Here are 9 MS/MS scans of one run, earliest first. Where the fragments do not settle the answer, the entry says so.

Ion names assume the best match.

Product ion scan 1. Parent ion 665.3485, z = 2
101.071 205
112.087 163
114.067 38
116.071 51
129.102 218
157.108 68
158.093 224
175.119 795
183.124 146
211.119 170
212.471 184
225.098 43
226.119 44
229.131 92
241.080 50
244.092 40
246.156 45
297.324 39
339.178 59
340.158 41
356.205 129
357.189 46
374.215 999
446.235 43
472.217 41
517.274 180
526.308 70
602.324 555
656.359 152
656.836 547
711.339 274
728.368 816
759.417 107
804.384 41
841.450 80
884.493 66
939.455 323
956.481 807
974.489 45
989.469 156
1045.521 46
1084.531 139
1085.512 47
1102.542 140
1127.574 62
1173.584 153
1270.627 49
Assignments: none made
Proposed sequence: no confident match
Neutral mass: 1328.682 Da

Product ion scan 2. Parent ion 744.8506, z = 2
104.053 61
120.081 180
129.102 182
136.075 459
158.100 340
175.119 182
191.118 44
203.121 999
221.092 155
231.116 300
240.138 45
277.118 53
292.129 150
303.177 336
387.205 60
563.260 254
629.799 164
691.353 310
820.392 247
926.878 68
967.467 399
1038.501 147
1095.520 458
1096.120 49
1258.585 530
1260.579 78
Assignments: none made
Proposed sequence: not identified
Neutral mass: 1487.687 Da

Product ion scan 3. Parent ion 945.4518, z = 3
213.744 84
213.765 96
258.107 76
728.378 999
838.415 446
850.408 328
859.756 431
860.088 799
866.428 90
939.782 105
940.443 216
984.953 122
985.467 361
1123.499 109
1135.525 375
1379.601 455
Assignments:
  728.38 y13(2+)
  1379.60 b13
  838.42 y8
  1135.53 b11
  850.41 y15(2+)
  984.95 y18(2+)
  939.78 p-17(3+)
  866.43 b8
  258.11 b3
Proposed sequence: AADAMVHR[Methyl]GPDEDGYLQRPGFGFASR [0.30] or AAD[Methyl]AMVHRGPDEDGYLQRPGFGFASR [0.05] or other [0.65]
Neutral mass: 2833.334 Da

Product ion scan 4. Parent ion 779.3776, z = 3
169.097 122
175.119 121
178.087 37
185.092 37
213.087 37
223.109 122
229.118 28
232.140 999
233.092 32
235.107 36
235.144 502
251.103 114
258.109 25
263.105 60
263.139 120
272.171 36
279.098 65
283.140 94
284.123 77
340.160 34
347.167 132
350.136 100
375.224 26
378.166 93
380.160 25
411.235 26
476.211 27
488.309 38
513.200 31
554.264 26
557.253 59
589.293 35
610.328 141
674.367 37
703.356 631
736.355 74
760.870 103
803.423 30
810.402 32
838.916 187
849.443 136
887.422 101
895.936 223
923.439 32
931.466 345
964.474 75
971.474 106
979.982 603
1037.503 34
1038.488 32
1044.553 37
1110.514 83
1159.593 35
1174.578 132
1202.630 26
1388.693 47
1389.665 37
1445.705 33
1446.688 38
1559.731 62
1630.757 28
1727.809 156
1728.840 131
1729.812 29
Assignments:
  232.14 y2
  703.36 y12(2+)
  979.98 y18(2+)
  235.14 a2
  895.94 y16(2+)
  838.92 y15(2+)
  610.33 y10(2+)
  849.44 y7
  347.17 y3
  169.10 internal-PA
  175.12 y1
  263.14 b2
  251.10 internal-YD-28
  971.47 y18-17(2+)
  760.87 y13(2+)
  887.42 y16-17(2+)
  283.14 internal-PAN
  378.17 b3
  1110.51 y20-17(2+)
  284.12 internal-DPA
  964.47 y8
  279.10 internal-YD
  213.09 internal-DP
  185.09 internal-DP-28
  589.29 y5
  340.16 internal-PANG
  1037.50 y19(2+)
  810.40 y14(2+)
  1729.81 b16-18
  229.12 internal-EV
  476.21 y4
Proposed sequence: VYDPANGVDGEVRDIFIEN[Deamidated]GR [0.99]
Bonds covered: 15 of 20 | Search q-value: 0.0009 | Protein match: Formylmethanofuran dehydrogenase, subunit A (SAMN04488557_3754, A0A1I7NVB7) | Position in protein: 10-30 | Neutral mass: 2335.111 Da

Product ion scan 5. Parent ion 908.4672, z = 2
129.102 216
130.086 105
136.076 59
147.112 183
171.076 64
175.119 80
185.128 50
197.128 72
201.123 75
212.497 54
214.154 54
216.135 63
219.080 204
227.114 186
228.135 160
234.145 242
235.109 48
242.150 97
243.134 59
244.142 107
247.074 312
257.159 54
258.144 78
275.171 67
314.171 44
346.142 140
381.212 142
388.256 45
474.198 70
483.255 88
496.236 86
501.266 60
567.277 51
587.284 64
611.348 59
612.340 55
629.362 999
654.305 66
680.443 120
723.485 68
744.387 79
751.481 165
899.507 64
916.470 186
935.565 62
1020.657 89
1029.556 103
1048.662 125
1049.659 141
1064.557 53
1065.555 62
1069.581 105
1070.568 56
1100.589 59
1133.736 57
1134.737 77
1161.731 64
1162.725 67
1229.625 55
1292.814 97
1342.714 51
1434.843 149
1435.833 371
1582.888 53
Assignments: none made
Proposed sequence: not identified
Neutral mass: 1814.920 Da

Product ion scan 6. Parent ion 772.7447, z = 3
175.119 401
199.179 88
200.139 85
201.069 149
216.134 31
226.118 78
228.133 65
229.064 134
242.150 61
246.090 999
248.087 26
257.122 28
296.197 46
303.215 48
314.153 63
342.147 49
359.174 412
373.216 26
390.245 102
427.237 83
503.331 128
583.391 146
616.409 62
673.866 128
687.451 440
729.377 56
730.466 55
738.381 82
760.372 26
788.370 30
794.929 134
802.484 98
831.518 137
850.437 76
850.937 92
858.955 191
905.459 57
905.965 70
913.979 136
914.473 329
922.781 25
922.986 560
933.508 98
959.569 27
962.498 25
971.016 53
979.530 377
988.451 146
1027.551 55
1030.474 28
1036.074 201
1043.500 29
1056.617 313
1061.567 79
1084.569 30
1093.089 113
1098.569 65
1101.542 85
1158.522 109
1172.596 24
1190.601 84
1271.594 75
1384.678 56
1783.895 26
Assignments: none made
Proposed sequence: unassigned
Neutral mass: 2315.212 Da

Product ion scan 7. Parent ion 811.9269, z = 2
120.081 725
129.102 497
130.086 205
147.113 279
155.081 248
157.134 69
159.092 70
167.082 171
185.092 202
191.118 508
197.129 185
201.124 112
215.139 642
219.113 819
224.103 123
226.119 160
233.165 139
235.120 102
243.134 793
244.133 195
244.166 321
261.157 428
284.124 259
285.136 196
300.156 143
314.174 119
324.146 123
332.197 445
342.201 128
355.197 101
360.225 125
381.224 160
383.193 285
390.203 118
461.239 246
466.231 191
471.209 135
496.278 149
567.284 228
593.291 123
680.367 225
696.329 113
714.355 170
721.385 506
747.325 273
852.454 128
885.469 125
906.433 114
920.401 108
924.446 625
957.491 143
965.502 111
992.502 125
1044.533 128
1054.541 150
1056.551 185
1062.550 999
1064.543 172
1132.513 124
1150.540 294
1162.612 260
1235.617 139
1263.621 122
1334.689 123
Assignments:
  243.13 b2
  120.08 immonium F
  215.14 a2
  924.45 b9
  129.10 y1-18
  332.20 internal-LAF
  261.16 y2
  1150.54 b11
  147.11 y1
  1162.61 y11
  461.24 b4
  130.09 y1-17
  244.13 y2-17
  342.20 internal-EIV
  360.23 y3
  992.50 y9
  1263.62 b12
  314.17 b3
  906.43 b9-18
Proposed sequence: ELAFGLGVDPEIVNK plus a sodium ion in place of a proton (+21.982 Da), site not determined [0.90]
Neutral mass: 1621.839 Da

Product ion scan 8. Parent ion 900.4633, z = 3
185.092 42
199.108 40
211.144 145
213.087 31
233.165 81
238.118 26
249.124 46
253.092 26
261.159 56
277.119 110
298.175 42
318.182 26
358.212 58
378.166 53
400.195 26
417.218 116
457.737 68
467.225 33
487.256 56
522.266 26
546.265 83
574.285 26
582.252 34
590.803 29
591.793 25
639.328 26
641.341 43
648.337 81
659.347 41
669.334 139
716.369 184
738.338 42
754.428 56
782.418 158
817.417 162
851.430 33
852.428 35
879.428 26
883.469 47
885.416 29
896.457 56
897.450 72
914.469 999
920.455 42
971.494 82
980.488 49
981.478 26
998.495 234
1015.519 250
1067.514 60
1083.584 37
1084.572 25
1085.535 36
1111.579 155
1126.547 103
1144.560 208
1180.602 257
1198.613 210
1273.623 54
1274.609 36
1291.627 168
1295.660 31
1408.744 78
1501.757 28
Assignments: none made
Proposed sequence: unassigned
Neutral mass: 2698.368 Da

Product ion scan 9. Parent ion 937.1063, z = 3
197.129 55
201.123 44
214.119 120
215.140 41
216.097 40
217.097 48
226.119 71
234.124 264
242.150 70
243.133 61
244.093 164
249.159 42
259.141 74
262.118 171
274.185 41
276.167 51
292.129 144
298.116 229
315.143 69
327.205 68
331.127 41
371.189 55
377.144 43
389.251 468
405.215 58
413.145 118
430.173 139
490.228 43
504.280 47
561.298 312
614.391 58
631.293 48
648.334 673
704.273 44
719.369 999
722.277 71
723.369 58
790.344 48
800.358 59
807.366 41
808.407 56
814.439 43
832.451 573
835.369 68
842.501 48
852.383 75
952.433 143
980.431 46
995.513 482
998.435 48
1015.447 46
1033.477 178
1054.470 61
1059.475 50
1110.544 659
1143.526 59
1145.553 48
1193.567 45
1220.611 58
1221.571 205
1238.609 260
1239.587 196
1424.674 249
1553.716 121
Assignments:
  719.37 y7
  648.33 y6
  1110.54 y10
  832.45 y8
  995.51 y9
  389.25 y3
  561.30 y5
  234.12 a2
  1238.61 y11
  1424.67 y12
  1221.57 y11-17
  1239.59 b10-17
  262.12 b2
  244.09 internal-QD
  292.13 internal-YQ
  430.17 internal-WQD
  1553.72 y13
  852.38 b7
  259.14 y2-17
  722.28 b6-17
  242.15 internal-QL
  315.14 internal-WQ
  835.37 b7-17
  243.13 internal-LE
  1143.53 b9
  1220.61 y11-18
  405.22 internal-LYQ
  371.19 internal-QLE
  276.17 y2
  998.44 b8-17
  631.29 y6-17
  504.28 y4
  1015.45 b8
  201.12 internal-LS
  490.23 internal-NDFL
  814.44 y8-18
  377.14 internal-NDF
  215.14 internal-LE-28
  331.13 internal-TND
  216.10 internal-TN
Proposed sequence: NFTNDFLYQLEWQDYLASGDLSR[Methyl] [0.85] or other [0.15]
Bonds covered: 16 of 22 | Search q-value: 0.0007 | Neutral mass: 2808.297 Da

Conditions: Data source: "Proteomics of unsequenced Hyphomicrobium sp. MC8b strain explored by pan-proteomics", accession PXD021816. Sampled organism(s): Hyphomicrobium sp. MC8b. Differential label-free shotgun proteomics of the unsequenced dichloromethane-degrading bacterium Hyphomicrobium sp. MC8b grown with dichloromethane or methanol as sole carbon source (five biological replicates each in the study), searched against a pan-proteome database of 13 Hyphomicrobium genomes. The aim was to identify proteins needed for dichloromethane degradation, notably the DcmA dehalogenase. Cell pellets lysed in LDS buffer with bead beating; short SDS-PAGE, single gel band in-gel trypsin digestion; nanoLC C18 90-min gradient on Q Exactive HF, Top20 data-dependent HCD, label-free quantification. The sample: strain: MC8b; material: cells; medium: mineral minimal medium; time: exponential phase; genome: PRJEB40967. Digested with trypsin. Measurements were performed with Q Exactive HF as the instrument.